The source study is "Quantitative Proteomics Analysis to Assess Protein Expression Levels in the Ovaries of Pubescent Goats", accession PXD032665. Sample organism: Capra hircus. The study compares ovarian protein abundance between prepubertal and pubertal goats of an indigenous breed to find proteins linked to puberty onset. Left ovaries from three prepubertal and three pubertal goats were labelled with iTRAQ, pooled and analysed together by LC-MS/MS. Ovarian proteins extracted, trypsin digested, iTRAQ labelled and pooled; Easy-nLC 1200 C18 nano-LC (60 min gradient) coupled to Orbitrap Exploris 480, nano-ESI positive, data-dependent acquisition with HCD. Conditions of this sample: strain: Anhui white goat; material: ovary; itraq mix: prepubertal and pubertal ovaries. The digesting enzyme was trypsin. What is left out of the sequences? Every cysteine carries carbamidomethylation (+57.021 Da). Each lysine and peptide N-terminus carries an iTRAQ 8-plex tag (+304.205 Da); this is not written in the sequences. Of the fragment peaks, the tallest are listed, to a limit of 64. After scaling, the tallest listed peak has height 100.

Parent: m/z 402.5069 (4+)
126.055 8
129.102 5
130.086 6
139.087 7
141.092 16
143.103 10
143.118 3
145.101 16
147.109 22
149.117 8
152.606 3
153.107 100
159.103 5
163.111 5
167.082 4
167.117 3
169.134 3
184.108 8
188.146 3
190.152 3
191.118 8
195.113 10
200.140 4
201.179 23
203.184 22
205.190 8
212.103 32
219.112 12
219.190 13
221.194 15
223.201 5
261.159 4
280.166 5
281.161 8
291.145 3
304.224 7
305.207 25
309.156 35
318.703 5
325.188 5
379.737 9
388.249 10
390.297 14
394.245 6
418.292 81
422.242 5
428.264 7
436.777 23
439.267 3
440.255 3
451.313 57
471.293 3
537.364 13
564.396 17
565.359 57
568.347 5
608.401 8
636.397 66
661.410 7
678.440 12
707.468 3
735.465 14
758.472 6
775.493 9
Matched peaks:
451.313 → y1
564.396 → y2
678.440 → y3
775.493 → y4
388.249 → y4++
436.777 → y5++
418.292 → b1
565.359 → b2
636.397 → b3
735.465 → b4
661.410 → y3-NH3
758.472 → y4-NH3
379.737 → y4-NH3++
428.264 → y5-NH3++
390.297 → a1
537.364 → a2
608.401 → a3
707.468 → a4
167.117 → PP-CO internal
184.108 → PN-CO internal
191.118 → FA-CO internal
195.113 → PP internal
212.103 → PN internal
219.112 → FA internal
309.156 → PPN internal
305.207 → intact tag
Rank 1: LFAVPPNLK
Match confidence: almost certain
Alternative assignments: none
Calculated mass: 1606.0068 Da | Precursor error: -5.1 ppm | Matched intensity: 59% | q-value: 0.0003 | Measured neutral mass: 1605.998 Da